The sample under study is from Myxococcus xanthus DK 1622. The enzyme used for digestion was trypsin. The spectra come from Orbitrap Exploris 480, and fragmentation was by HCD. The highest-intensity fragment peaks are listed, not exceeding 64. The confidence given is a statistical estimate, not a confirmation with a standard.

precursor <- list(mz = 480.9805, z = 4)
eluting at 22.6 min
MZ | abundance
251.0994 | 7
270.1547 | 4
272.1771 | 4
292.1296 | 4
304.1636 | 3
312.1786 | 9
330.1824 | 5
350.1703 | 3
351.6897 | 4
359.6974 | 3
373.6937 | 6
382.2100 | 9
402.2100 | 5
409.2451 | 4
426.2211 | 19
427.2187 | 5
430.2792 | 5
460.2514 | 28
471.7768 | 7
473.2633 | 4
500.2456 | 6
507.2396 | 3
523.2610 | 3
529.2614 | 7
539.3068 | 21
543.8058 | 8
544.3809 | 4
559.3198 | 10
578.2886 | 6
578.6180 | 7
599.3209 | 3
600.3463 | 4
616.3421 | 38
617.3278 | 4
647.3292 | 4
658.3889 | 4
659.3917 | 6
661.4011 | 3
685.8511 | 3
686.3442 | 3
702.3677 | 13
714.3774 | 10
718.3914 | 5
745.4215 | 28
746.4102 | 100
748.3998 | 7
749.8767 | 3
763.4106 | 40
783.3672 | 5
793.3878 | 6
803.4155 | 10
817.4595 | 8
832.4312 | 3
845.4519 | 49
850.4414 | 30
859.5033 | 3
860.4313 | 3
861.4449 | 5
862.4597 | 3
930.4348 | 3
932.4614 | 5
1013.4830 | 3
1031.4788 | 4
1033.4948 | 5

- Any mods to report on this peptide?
  Modifications to report: none.

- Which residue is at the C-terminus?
  R, arginine.

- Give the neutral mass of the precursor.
  1919.893 Da, which is the difference m/z − 1.00728 multiplied by 4.

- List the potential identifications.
  1. GMFSGAHSLTETYLNHR, 99%

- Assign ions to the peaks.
  m/z 312.18: y2
m/z 426.22: y3
m/z 539.31: y4
m/z 270.15: y4++
m/z 702.37: y5
m/z 351.69: y5++
m/z 803.42: y6
m/z 402.21: y6++
m/z 932.46: y7
m/z 1033.49: y8
m/z 685.85: y11++
m/z 749.88: y13++
m/z 500.25: y13+++
m/z 793.39: y14++
m/z 529.26: y14+++
m/z 578.29: y15+++
m/z 578.62: y15+++ iso1

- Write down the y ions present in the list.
  y2, y3, y4, y5, y6, y7, y8, y11, y13, y14 and y15.

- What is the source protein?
  DUF676 domain-containing protein (MXAN_3283, Q1D791), residues 289 to 305.

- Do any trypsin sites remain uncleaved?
  No missed sites.

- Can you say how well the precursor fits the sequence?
  The calculated m/z comes out at 480.9810, for an error of -1.0 ppm.